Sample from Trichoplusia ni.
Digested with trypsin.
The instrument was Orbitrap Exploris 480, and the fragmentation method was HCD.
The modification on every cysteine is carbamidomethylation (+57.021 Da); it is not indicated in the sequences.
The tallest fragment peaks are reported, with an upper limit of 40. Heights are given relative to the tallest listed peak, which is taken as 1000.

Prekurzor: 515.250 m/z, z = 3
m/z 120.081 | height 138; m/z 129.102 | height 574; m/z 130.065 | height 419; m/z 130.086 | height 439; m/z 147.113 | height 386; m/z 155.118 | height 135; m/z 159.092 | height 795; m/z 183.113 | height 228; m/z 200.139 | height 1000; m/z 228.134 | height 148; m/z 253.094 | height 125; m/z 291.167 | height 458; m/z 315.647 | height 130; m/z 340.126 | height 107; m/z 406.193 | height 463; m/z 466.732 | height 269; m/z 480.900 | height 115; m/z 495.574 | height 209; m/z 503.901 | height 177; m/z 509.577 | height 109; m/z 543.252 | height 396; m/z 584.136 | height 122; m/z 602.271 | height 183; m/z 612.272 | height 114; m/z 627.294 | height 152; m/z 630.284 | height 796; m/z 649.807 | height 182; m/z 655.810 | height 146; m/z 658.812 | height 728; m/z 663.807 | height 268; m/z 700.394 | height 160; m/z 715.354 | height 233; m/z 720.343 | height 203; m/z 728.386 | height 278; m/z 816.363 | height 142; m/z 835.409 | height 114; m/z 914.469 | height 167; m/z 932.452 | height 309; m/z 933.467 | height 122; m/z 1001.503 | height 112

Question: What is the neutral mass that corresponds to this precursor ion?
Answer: M = (m/z − 1.00728) × 3 = 1542.728 Da.

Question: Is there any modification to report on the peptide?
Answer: Modifications to report: none.

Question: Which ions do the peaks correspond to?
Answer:
| m/z | ion |
|---|---|
| 200.139 | a(2) |
| 630.284 | y(6) |
| 159.092 | Imm-W |
| 658.812 | y(11)++ |
| 129.102 | y(1)-H2O |
| 406.193 | y(4) |
| 291.167 | y(3) |
| 130.086 | y(1)-NH3 |
| 543.252 | y(5) |
| 147.113 | y(1) |
| 728.386 | b(6) |
| 715.354 | y(12)++ |
| 602.271 | y(10)++ |
| 649.807 | y(11)-H2O++ |
| 914.469 | b(7) |
| 700.394 | a(6) |
| 627.294 | b(10)++ |
| 228.134 | b(2) |
| 655.810 | b(11)++ |
| 816.363 | y(7) |
| 315.647 | y(6)++ |
| 253.094 | int HD |
| 612.272 | y(6)-H2O |
| 1001.503 | b(8) |
| 509.577 | precursor-NH3+++ |
| 340.126 | int SHD |

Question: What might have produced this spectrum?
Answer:
1. NLLRCAWSHDGSK - 0.99

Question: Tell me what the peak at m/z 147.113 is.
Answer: Identity of m/z 147.113: y(1) - the last residue (K), charge 1+.

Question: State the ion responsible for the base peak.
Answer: The peak at m/z 200.139 is a(2): the first 2 residues (NL), charge 1+, minus CO.